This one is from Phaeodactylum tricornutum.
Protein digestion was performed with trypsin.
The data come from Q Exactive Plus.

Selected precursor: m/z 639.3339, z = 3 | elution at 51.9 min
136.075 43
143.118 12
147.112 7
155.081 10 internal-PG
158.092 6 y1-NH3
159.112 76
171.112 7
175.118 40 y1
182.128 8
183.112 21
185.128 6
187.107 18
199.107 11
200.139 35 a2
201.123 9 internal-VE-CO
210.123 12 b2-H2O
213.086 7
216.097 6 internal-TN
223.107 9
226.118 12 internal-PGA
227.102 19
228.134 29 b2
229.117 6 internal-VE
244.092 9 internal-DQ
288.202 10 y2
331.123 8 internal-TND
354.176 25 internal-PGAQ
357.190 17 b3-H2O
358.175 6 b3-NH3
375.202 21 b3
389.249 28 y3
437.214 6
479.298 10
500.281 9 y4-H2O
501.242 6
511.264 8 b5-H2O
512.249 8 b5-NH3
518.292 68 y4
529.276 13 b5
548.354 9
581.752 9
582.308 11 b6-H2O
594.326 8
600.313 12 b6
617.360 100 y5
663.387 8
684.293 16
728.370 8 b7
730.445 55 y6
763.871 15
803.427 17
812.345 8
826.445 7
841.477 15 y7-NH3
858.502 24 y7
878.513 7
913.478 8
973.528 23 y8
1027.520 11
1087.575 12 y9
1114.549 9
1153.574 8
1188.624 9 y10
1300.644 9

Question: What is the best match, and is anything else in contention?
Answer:
1. QVFPGAQTNDQLVETIR - 99%

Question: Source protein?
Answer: Limiting CO2-inducible protein B/C beta carbonyic anhydrase domain-containing protein (pt32401, A0A173M023), residues 58 to 74.